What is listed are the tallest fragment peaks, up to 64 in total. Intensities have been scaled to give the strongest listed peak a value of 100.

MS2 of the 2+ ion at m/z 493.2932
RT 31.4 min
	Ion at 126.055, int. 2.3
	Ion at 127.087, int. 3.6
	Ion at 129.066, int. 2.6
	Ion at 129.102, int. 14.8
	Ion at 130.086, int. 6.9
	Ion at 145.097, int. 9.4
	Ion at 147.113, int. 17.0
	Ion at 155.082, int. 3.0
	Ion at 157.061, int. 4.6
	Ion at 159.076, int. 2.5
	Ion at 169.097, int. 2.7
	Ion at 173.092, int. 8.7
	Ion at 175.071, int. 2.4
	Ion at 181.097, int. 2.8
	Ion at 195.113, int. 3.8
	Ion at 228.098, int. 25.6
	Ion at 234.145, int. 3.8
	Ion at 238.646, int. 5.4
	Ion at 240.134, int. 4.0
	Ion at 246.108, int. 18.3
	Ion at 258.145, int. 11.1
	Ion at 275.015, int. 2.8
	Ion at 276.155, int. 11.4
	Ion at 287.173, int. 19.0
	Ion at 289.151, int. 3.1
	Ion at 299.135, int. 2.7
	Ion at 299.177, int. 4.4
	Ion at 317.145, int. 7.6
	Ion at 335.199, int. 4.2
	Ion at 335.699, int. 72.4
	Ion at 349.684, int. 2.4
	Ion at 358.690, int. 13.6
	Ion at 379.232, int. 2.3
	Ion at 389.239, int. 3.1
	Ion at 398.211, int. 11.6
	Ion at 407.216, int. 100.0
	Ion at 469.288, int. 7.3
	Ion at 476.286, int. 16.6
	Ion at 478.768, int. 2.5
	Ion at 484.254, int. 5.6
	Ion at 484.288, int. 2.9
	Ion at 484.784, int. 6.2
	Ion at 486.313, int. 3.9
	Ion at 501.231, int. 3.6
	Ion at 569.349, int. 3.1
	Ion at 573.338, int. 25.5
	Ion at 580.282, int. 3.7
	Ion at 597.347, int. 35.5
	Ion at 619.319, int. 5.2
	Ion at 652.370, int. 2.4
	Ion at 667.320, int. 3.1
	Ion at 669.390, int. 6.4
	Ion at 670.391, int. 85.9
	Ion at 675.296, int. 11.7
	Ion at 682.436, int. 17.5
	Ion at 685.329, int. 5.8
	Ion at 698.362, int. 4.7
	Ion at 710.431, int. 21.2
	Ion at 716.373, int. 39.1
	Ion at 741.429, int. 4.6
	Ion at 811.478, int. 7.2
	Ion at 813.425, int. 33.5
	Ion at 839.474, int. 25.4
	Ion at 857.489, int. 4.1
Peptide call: ARIQQIEK - very weak; else RALGAQIEK - very weak; else NRVVQIEK - very weak
The evidence is split between these peptides.
Observed mass: 984.572 Da
Assignments, assuming the first: 147.113 -> y1, 276.155 -> y2, 389.239 -> y3, 469.288 -> b4, 597.347 -> b5, 299.177 -> b5(2+), 710.431 -> b6, 839.474 -> b7, 129.102 -> y1-H2O, 130.086 -> y1-NH3, 258.145 -> y2-H2O, 569.349 -> a5, 682.436 -> a6, 811.478 -> a7, 484.288 -> precursor-H2O(2+), 484.784 -> precursor-NH3(2+)

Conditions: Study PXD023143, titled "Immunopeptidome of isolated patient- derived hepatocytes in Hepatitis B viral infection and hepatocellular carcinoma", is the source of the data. Derived from Homo sapiens. Sample conditions: extract: HLA-I bound peptides (immunoprecipitation). The experiment did not involve protease digestion of the sample. Peptides were fragmented with HCD and the spectra were recorded on Orbitrap Fusion Lumos.